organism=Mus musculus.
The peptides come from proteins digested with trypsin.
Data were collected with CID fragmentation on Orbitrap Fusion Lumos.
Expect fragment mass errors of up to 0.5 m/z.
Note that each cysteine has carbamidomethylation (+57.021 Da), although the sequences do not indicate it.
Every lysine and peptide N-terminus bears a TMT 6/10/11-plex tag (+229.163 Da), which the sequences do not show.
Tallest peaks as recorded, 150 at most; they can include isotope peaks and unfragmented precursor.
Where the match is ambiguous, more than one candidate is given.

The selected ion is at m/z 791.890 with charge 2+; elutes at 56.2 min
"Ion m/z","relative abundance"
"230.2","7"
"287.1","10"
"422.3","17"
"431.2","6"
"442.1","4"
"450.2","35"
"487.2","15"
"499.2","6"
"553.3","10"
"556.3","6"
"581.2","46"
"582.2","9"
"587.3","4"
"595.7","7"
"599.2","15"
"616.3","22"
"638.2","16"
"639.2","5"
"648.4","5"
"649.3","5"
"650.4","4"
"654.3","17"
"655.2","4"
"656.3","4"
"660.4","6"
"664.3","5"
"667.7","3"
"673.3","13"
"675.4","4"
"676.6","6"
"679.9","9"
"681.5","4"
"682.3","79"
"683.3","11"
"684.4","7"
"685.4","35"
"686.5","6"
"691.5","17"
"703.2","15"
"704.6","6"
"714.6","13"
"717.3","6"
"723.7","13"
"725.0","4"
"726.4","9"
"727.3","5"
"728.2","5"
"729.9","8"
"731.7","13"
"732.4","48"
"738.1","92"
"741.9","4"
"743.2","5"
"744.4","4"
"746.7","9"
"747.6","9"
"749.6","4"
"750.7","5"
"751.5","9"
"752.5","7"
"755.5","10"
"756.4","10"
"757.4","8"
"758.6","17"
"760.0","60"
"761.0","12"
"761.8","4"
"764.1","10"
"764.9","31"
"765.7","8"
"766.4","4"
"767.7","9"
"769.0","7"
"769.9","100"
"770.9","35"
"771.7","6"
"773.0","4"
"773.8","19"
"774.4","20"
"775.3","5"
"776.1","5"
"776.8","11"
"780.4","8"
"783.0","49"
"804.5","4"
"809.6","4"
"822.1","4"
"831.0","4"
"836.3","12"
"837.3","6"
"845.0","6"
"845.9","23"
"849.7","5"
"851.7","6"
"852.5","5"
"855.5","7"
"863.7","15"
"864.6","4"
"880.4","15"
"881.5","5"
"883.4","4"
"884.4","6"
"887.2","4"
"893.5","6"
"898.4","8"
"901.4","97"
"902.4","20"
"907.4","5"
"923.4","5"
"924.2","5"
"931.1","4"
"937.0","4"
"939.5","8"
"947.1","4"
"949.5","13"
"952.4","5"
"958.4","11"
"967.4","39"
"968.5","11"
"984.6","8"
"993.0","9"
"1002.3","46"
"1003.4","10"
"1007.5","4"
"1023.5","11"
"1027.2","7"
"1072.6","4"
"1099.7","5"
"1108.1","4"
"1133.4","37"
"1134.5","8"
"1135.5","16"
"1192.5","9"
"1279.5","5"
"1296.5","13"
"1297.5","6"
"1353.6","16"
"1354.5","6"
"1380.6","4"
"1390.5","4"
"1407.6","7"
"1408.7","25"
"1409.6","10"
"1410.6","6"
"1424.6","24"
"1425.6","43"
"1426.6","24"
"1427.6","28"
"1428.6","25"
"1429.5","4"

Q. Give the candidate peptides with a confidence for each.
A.
1) GYMTPTSPAGSER	high, 99%

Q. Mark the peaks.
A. 616.3 [y6+], 703.2 [y7+], 901.4 [y9+], 1002.3 [y10+], 1133.4 [y11+], 1296.5 [y12+], 287.1 [b1+], 450.2 [b2+], 581.2 [b3+], 682.3 [b4+], 880.4 [b6+], 967.4 [b7+], 1135.5 [b9+], 1192.5 [b10+], 1408.7 [b12+], 431.2 [y4-NH3+], 599.2 [y6-NH3+], 883.4 [y9-H2O+], 884.4 [y9-NH3+], 664.3 [b4-H2O+], 949.5 [b7-H2O+], 422.3 [a2+], 553.3 [a3+], 654.3 [a4+], 1380.6 [a12+], 783.0 [precursor-H2O++], 582.2 [b3+ M+1], 683.3 [b4+ M+1], 881.5 [b6+ M+1], 902.4 [y9+ M+1], 968.5 [b7+ M+1], 1003.4 [y10+ M+1], 1134.5 [y11+ M+1], 1297.5 [y12+ M+1], 1409.6 [b12+ M+1]

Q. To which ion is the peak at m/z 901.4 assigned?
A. m/z 901.4 is identified as y9+, representing the last 9 residues (PTSPAGSER), charge 1+.

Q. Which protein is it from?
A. Protein bassoon (Bsn, O88737), residues 1401 to 1413.

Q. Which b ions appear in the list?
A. b1, b2, b3, b4, b6, b7, b9, b10 and b12.

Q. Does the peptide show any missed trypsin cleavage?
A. No, none.